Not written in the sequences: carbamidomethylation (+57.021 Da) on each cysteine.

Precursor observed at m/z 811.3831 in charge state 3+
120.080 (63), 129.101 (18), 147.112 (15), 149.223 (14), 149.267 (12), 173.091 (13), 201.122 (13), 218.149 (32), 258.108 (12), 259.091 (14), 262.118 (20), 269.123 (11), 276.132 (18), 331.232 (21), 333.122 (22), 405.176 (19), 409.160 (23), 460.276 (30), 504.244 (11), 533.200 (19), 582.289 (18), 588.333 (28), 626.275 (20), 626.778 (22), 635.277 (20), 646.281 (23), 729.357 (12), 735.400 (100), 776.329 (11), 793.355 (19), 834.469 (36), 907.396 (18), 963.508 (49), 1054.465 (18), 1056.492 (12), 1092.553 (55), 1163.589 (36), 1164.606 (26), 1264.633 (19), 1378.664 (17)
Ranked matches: {"M[+15.9949]GQGE[+14.0157]LFNFNTAEEVFQEIAK": "fairly high, 85%"}
Chemical formula: C108H162N26O36S
Share of listed intensity explained: 83%
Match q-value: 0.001
Protein match: F420-dependent formate dehydrogenase 1 subunit alpha (fdhA1, Q6LXQ1)
Ions assigned:
m/z 735.40: y6+
m/z 120.08: F immonium
m/z 1092.55: y9+
m/z 963.51: y8+
m/z 1163.59: y10+
m/z 834.47: y7+
m/z 218.15: y2+
m/z 460.28: y4+
m/z 588.33: y5+
m/z 646.28: b6+
m/z 333.12: b3+
m/z 331.23: y3+
m/z 262.12: internal-FN
m/z 533.20: b5+
m/z 793.36: b7+
m/z 1264.63: y11+
m/z 405.18: internal-FQE
m/z 907.40: b8+
m/z 1054.47: b9+
m/z 582.29: b6-CH4SO+
m/z 276.13: internal-FQ
m/z 129.10: y1-H2O+
m/z 147.11: y1+
m/z 259.09: internal-EE
m/z 201.12: y2-NH3+
m/z 173.09: internal-TA
m/z 729.36: b7-CH4SO+
m/z 258.11: internal-QE
m/z 269.12: b3-CH4SO+
m/z 504.24: internal-EVFQ
m/z 776.33: b7-NH3+

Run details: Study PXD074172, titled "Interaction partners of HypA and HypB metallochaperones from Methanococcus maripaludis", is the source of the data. The sample was taken from Methanococcus maripaludis. Strep-tagged bait proteins purified on Strep-Tactin resin; bait-containing fractions combined and processed (some as gel bands); LC-MS/MS on Orbitrap Fusion Lumos. Recorded for this sample: material: Strep-Tactin affinity-purified protein complexes. Digestion was done with trypsin. Analysis was carried out on Orbitrap Fusion Lumos.